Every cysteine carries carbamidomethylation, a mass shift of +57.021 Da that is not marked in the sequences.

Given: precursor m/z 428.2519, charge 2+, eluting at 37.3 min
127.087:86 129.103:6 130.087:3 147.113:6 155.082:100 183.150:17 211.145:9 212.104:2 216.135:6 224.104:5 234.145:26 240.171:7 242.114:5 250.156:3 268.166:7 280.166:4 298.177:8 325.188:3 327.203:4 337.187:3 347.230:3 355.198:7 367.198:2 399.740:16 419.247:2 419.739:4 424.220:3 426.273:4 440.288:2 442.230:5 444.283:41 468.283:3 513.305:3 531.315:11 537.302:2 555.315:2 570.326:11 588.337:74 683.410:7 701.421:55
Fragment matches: y1 +K = 147.11, y2 +S = 234.15, y3 +L = 347.23, y4 +P = 444.28, y5 +S = 531.32, y6 +G = 588.34, y7 +L = 701.42, y8^2 +P = 399.74, b2 +GP = 155.08, b3 +L = 268.17, b4 +G = 325.19, y1-H2O = 129.10, y1-NH3 = 130.09, y2-H2O = 216.14, y4-H2O = 426.27, y5-H2O = 513.31, y6-H2O = 570.33, y7-H2O = 683.41, b3-H2O = 250.16, a2 = 127.09, a3 = 240.17, precursor-H2O^2 = 419.25, precursor-NH3^2 = 419.74, internal-PL-CO = 183.15, internal-PL = 211.15, internal-GSP-H2O = 224.10, internal-GSP = 242.11, internal-SPL-H2O = 280.17, internal-SPL = 298.18, internal-PLGS = 355.20
Peptide: GPLGSPLSK 99%
Mods: none; Precursor error: +3.6 ppm; Explained intensity: 95%; Cleavages seen: 8 of 8; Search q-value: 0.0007; Protein match: Phosphoenolpyruvate carboxykinase, cytosolic [GTP] (PCK1, P35558); Protein positions: 147-155; Neutral mass: 854.489 Da

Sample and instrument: The biological source of the sample is Homo sapiens. The proteins had been digested by trypsin. MS/MS on Q Exactive, fragmentation by HCD.